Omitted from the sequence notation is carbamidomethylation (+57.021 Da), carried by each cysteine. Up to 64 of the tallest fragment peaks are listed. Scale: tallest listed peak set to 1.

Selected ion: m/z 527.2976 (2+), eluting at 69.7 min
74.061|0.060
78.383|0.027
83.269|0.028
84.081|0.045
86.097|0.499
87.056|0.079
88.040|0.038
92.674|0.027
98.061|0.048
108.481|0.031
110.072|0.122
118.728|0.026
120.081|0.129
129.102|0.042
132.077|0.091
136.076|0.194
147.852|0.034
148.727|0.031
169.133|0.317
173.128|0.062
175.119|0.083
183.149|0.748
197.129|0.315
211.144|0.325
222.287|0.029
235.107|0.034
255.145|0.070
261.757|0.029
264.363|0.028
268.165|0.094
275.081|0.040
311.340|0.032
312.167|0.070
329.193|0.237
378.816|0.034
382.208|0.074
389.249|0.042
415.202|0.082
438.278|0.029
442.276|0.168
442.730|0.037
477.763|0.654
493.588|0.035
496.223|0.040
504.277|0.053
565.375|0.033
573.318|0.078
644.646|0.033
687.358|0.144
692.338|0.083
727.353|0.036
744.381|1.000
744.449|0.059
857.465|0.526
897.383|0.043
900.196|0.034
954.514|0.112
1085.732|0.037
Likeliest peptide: VPLGNMLGPR
ID confidence: 0.99
Modifications: none | Precursor error: +0.5 ppm | Share of listed intensity explained: 75% | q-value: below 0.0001 | From protein: Short-chain specific acyl-CoA dehydrogenase, mitochondrial (acads, A0A8C4H9R0) | Protein positions: 258-267 | Neutral mass: 1052.581 Da
Annotation: imm L/I 86.097; imm N 87.056; a2+ 169.133; y1+ 175.119; PL-CO internal 183.149; b2+ 197.129; PL internal 211.144; y2-NH3+ 255.145; PLG internal 268.165; y3-NH3+ 312.167; y3+ 329.193; PLGN internal 382.208; y4+ 442.276; y9++ 477.763; y5+ 573.318; y6+ 687.358; y7-NH3+ 727.353; y7+ 744.381; y8+ 857.465; y9+ 954.514

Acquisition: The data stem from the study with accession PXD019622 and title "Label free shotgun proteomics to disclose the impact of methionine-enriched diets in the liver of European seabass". The sample originates from Dicentrarchus labrax. Conditions of this sample: material: liver; time: 85 days of feeding. Protease: trypsin. Measurements were performed with Q Exactive as the instrument.